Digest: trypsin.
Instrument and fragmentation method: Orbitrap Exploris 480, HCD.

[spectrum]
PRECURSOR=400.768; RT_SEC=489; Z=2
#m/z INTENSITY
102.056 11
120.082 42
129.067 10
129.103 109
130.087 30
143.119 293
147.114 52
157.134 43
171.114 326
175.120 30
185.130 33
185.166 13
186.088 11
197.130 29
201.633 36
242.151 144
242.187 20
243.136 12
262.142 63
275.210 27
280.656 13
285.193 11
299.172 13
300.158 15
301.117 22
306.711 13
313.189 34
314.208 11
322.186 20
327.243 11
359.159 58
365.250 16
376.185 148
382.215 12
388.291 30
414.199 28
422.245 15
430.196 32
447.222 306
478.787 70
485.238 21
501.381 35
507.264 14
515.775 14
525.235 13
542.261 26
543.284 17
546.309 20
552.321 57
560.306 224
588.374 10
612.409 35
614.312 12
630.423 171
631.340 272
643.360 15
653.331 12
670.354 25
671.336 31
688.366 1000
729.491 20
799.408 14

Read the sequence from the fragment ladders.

Charge 2+ and m/z 400.768 put the neutral mass of the precursor at 799.521 Da.

y ladder, read from the C-terminal end, beginning with water plus a proton (19.018):
y1 147.114: +128.096 = K
y2 275.210: +128.096 = K
y3 388.291: +113.081 = L/I
y4 501.381: +113.090 = L/I
y5 630.423: +129.042 = E
y6 729.491: +99.068 = V
Remaining mass between the last y ion and MH+: 71.04 = A

b ladder (N-terminus first), start = proton (1.007):
b2 171.114: +170.107 = a gap that could be A + V, or G + L/I
b3 300.158: +129.044 = E

We match the spectrum to AVEILKK, calculated mass 799.517 Da. The masses do not tell L from I, so that choice is not read from the ladders.

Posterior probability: 99%
Marked peaks: 102.056 is Imm-E, 129.103 is y1-H2O, 130.087 is y1-NH3, 143.119 is a2, 147.114 is y1, 171.114 is b2, 275.210 is y2, 300.158 is b3, 306.711 is y5-H2O++, 365.250 is y6++, 388.291 is y3, 501.381 is y4, 612.409 is y5-H2O, 630.423 is y5, 729.491 is y6
Another precursor seems to contribute: LGALANDK (2+, m/z 401.23): 242.151 is b3, 262.142 is y2, 376.185 is y3, 447.222 is y4, 560.306 is y5, 688.366 is y7